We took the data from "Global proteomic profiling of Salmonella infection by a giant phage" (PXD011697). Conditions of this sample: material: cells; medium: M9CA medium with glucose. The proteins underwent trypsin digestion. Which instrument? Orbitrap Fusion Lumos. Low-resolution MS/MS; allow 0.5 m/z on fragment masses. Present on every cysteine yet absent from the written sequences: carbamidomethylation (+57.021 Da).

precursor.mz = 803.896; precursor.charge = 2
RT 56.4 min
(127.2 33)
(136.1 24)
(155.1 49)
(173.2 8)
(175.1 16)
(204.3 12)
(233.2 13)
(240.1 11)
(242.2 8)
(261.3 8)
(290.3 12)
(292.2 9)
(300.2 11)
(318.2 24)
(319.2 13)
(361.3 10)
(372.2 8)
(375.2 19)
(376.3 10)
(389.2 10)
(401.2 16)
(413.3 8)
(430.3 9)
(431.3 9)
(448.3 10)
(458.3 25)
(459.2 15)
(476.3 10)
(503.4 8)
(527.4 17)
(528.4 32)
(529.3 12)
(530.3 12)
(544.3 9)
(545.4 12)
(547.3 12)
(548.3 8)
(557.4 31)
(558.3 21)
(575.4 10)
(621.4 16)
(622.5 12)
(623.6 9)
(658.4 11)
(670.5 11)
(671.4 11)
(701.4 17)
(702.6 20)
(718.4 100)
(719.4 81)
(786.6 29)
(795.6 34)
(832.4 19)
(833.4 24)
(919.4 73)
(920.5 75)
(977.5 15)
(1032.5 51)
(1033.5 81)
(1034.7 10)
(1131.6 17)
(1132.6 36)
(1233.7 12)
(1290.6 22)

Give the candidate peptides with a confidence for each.
GPYGTVISNPPYGER 99%

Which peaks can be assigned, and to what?
a_2 127.2
immonium Y 136.1
b_2 155.1
y_1 175.1
a_3 290.3
b_3-18 300.2
b_3 318.2
y_3 361.3
b_4 375.2
a_5 448.3
b_5-18 458.3
b_5 476.3
a_6 547.3
b_6-18 or y_10-18^2 557.4
b_6 575.4
y_5 621.4
b_7-18 670.5
y_6-17 701.4
y_6 718.4
y_7 832.4
y_8 919.4
y_9 1032.5
y_10 1131.6

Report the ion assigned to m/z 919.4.
Peak m/z 919.4 -> y_8: the last 8 residues (SNPPYGER), charge 1+.

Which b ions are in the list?
b2, b3, b4, b5 and b6.